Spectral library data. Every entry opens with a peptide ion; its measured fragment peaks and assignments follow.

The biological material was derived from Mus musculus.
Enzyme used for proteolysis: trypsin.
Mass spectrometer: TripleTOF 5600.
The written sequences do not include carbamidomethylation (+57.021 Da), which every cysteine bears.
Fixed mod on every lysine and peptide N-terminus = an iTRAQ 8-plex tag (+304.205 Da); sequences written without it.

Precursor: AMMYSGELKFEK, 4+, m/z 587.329
201.181:100
376.246:98 (b1)
507.287:86 (b2)
136.075:73 (imm Y)
219.193:60
160.087:51
305.210:39 (cleaved tag)
143.101:37
323.220:37
451.316:37 (y1)
110.071:35
638.330:34 (b3)
145.099:33
203.182:32
638.315:24
727.426:23 (y3)
171.059:23
577.325:19
147.106:19
162.096:18
141.094:18
1157.670:18
580.349:18
479.286:17
221.190:16
440.278:16
159.103:16
175.118:14
153.109:13
461.301:13
562.347:13 (y2-18)
145.109:13
205.189:13
610.334:12 (a3)
304.223:12
163.111:11
104.053:11 (imm M)
207.123:11
856.577:11
757.497:11
1001.626:11
801.377:11
404.283:11
163.096:10
388.287:10
235.113:10
223.202:9
1241.695:9
1159.758:9
143.109:9
451.301:9
161.109:9
126.038:8
139.087:8
187.069:8
149.115:8
165.117:8
419.256:8
215.120:8
916.519:8
1176.695:7
640.336:7
147.115:7
899.612:7
446.276:7
566.339:7
1029.602:7
955.619:7
479.313:7
1159.724:7 (y4)
888.421:7 (b5)
317.175:6
855.532:6
188.151:6
197.127:6
233.130:6
375.241:6
442.269:6
390.299:6
506.295:6
773.467:6
623.412:6
374.236:6
418.298:6
690.406:6
800.446:6
450.788:6
560.325:6
690.422:6
700.396:6
706.410:5
316.154:5
344.161:5
463.289:5
548.368:5
1074.530:5
941.536:5
418.284:5
855.484:5
462.238:5
Certainty: 99%